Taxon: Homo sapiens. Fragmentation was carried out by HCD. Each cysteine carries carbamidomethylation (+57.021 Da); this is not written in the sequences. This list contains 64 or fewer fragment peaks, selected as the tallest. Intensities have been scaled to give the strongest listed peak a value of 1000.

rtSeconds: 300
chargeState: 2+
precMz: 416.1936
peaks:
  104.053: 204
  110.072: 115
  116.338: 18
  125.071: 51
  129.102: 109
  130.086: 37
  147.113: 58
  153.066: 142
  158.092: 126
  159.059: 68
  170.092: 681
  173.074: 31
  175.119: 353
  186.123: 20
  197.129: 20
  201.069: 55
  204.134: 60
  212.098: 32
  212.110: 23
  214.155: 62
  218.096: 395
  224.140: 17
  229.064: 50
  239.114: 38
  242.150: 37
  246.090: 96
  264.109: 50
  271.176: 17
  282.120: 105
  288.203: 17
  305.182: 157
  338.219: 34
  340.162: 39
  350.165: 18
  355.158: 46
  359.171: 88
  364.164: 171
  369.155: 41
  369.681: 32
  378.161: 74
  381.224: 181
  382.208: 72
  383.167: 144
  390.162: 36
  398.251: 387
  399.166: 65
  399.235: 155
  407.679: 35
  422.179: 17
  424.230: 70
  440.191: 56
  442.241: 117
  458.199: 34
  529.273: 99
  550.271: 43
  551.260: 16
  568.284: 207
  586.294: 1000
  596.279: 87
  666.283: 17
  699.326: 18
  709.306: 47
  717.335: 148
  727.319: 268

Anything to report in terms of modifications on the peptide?
The answer is no.

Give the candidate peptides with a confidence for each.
{"NMGSHTGK": 0.99}

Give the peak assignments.
imm M 104.05 | imm H 110.07 | y(1)-H2O 129.10 | y(1)-NH3 130.09 | y(1) 147.11 | y(2)-H2O 186.12 | y(2) 204.13 | a(2) 218.10 | b(2)-NH3 229.06 | int. HT 239.11 | b(2) 246.09 | int. GSH-H2O 264.11 | int. GSH 282.12 | y(3) 305.18 | y(7)-H2O 2+ 350.17 | y(7) 2+ 359.17 | int. GSHT 383.17 | p-NH3 2+ 407.68 | y(4)-H2O 424.23 | y(4) 442.24 | y(5) 529.27 | y(6)-H2O 568.28 | y(6) 586.29 | y(7)-H2O 699.33 | y(7) 717.34

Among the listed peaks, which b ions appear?
b2.